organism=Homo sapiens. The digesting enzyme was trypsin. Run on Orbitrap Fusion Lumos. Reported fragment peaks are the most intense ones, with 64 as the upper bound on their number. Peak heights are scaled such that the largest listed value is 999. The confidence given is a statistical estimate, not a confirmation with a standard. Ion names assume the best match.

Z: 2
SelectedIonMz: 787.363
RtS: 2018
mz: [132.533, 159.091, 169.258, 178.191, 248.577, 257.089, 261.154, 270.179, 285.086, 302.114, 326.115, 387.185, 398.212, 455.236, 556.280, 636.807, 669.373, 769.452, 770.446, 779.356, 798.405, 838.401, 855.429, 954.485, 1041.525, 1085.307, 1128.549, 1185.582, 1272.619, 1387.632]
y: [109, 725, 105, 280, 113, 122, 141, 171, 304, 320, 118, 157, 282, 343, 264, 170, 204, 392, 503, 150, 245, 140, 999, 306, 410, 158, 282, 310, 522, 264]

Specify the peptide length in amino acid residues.
It has 15 residues.

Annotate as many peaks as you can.
  261.154 y2
  398.212 y3
  455.236 y4
  556.280 y5
  669.373 y6
  798.405 y7
  855.429 y8
  954.485 y9
  1041.525 y10
  1128.549 y11
  1185.582 y12
  1272.619 y13
  636.807 y13(2+)
  1387.632 y14
  302.114 b2
  838.401 y8-17
  159.091 immonium W

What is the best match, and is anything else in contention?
{"WDSGSSVGEITGHNK": "high"}

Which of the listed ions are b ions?
b2.